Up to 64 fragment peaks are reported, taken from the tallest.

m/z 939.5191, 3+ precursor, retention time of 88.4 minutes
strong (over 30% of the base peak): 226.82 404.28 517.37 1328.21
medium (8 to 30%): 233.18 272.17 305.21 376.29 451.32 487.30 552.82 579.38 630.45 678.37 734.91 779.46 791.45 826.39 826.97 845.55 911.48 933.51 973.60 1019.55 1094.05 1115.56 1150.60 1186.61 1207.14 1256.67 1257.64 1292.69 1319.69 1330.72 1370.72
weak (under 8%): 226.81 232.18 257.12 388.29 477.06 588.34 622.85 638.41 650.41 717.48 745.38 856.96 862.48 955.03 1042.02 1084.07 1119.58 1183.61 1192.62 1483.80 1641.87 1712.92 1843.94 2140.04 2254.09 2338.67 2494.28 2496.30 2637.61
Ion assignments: 257.12 is internal QQ, 305.21 is tag ion, 376.29 is a1+, 404.28 is b1+, 451.32 is y1+, 517.37 is b2+, 579.38 is y2+, 630.45 is b3+, 650.41 is y3+, 717.48 is b4+, 779.46 is y4+, 845.55 is b5+, 856.96 is y14++, 933.51 is prec-H2O+++, 973.60 is b6+, 1042.02 is y17-NH3++, 1094.05 is y18++, 1115.56 is y7+, 1150.60 is y19++, 1186.61 is y8+, 1207.14 is y20++, 1257.64 is y9+, 1370.72 is y10+, 1483.80 is y11+, 1641.87 is y13+, 1712.92 is y14+, 1843.94 is y15+
Rank 1: [+304.2071]-VILSQQMASAIIAAGQEEAQK[+304.2071] and a sodium ion in place of a proton (+21.982 Da), position not fixed by the fragments [good]
Neutral mass: 2815.535 Da

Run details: Proteins were cut into peptides with trypsin. MS/MS acquired on Orbitrap Fusion Lumos.